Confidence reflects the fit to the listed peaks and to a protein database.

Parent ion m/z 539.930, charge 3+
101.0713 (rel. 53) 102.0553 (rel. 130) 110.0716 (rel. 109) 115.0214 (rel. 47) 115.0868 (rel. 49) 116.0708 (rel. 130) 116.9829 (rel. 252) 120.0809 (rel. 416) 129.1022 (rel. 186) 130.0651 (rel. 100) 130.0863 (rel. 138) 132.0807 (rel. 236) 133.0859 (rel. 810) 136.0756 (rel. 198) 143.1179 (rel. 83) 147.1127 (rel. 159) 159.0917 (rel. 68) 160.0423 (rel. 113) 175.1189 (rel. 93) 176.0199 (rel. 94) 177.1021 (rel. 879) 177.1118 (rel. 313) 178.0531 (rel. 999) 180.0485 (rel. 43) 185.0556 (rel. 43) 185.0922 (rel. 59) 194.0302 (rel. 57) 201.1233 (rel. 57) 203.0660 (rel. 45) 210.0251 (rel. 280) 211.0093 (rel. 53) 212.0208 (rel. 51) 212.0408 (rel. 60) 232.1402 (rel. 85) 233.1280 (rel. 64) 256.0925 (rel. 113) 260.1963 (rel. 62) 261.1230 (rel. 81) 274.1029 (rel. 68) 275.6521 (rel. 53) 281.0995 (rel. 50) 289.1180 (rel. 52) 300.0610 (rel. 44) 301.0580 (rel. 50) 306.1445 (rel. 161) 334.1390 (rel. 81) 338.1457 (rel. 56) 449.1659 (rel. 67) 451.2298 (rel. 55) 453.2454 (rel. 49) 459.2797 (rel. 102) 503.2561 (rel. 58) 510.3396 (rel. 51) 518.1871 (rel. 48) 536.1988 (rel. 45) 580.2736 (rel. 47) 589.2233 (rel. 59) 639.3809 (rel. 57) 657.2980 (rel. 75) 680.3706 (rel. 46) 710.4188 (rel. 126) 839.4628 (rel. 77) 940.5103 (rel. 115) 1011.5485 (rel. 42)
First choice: [+57.0215]-FEDSAATEAEHLIK [70%] / another sequence or form [30%]
Neutral mass: 1616.768 Da
Explained peaks:
| m/z | ion |
|---|---|
| 102.0553 | imm. E |
| 110.0716 | imm. H |
| 120.0809 | imm. F |
| 129.1022 | y1-H2O+ |
| 130.0863 | y1-NH3+ |
| 147.1127 | y1+ |
| 177.1021 | a1+ |
| 256.0925 | internal DSA-H2O |
| 260.1963 | y2+ |
| 274.1029 | internal DSA |
| 306.1445 | a2+ |
| 334.1390 | b2+ |
| 338.1457 | internal AEH |
| 449.1659 | b3+ |
| 451.2298 | internal AEHL |
| 510.3396 | y4+ |
| 518.1871 | b4-H2O+ |
| 536.1988 | b4+ |
| 589.2233 | b5-H2O+ |
| 639.3809 | y5+ |
| 710.4188 | y6+ |
| 839.4628 | y7+ |
| 940.5103 | y8+ |
| 1011.5485 | y9+ |

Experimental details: Sample species: Macrostomum lignano. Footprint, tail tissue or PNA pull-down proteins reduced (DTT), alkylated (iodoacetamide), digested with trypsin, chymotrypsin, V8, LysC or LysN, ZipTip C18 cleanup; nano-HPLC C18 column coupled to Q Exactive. The sample: strain: DV1; material: adhesive footprints. enzyme=trypsin. The fragmentation method was HCD, and the measurements were made on Q Exactive.